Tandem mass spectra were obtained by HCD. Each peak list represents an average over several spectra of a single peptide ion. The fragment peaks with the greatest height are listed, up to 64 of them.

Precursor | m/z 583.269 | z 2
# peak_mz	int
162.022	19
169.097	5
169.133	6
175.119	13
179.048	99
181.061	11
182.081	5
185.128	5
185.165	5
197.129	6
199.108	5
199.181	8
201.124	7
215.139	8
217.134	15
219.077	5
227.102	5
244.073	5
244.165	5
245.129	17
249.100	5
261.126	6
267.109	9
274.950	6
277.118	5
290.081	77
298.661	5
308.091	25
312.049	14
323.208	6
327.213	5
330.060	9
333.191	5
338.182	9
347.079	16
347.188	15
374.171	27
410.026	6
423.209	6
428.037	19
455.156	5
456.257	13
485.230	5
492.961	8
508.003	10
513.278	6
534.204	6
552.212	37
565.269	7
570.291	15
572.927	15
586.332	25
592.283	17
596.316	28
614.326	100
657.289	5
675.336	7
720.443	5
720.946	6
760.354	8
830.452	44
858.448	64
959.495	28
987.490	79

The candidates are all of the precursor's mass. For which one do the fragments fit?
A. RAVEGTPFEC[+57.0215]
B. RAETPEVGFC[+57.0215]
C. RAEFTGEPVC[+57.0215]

A
Series b and y, matched ions: 10 for A, 2 for B and 2 for C.

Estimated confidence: 0.99
Interpreted peaks: 179.048 y1, 199.108 int. TP, 217.134 int. PF-CO, 245.129 int. PF, 277.118 int. FE, 290.081 y2-H2O, 298.661 b6-H2O^2, 308.091 y2, 327.213 b3, 347.188 b7-H2O^2, 374.171 int. PFE, 455.156 y3, 456.257 b4, 513.278 b5, 534.204 y4-H2O, 552.212 y4, 586.332 a6, 596.316 b6-H2O, 614.326 b6, 830.452 a8, 858.448 b8, 959.495 a9, 987.490 b9